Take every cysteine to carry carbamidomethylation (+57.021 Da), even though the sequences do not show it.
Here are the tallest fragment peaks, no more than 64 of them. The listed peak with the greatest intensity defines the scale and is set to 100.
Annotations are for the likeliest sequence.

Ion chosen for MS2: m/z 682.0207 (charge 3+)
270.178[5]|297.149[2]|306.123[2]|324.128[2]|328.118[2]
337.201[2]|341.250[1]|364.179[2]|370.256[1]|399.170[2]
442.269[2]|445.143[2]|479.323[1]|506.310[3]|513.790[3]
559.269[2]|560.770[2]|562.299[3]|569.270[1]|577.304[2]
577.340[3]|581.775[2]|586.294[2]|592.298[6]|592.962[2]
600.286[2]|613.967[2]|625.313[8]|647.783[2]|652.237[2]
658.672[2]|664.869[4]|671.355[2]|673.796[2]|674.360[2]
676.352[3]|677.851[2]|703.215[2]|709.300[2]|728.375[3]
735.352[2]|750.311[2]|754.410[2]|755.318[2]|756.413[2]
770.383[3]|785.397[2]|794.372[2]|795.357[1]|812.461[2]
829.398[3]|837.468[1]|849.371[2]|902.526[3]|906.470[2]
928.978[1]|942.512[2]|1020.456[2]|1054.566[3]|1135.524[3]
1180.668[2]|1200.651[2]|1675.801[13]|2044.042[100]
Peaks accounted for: 1675.801 y16+, 592.298 y17+++, 270.178 b3+, 506.310 b5+, 577.340 b6+, 837.468 y8-H2O+, 562.299 y11-NH3++, 829.398 y16-H2O++, 928.978 y18-NH3++, 674.360 b7-H2O+, 586.294 b12-H2O++, 676.352 prec-NH3+++, 2044.042 prec+
Peptide: AVVVHADPDDLGKGGHELSK (low, 60%)
Precursor neutral mass: 2043.040 Da

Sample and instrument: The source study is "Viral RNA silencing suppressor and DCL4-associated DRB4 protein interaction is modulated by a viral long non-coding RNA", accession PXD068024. Organism: Nicotiana benthamiana. Recorded for this sample: material: leaf; treatment: TurboID-EYFP-p14 (bait); extract: streptavidin enrichment of biotinylated proteins; dose: 200 µM biotin; time: 40 h post-infiltration plus 6 h biotin; method: timsTOF Pro 2, DDA. Protein cleavage by trypsin.